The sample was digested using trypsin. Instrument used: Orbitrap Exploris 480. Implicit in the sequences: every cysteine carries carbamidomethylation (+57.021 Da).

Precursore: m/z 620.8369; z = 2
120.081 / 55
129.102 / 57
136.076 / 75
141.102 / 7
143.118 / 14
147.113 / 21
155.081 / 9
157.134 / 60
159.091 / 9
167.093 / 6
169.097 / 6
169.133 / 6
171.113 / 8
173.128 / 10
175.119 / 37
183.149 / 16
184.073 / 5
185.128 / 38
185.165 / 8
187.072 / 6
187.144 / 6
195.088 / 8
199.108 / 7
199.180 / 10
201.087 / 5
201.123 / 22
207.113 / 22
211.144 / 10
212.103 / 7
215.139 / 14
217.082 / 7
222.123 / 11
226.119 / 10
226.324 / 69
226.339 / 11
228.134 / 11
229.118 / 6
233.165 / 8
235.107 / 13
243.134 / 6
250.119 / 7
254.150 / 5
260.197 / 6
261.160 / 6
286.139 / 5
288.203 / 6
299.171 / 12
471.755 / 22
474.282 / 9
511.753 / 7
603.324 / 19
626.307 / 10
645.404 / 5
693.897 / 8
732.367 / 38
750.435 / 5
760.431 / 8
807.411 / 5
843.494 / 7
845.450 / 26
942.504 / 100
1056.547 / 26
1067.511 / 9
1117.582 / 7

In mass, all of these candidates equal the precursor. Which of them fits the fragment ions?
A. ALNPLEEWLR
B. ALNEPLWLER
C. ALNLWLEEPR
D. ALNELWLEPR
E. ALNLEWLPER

Answer A: ALNPLEEWLR. The b and y ion matches total 11 for A, 7 for B, 6 for C, 6 for D and 6 for E.

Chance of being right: 99%
What each peak is:
m/z 157.13: a2
m/z 159.09: imm(W)
m/z 175.12: y1
m/z 185.13: b2
m/z 288.20: y2
m/z 299.17: b3
m/z 471.76: y7^2
m/z 474.28: y3
m/z 603.32: y4
m/z 732.37: y5
m/z 845.45: y6
m/z 942.50: y7
m/z 1056.55: y8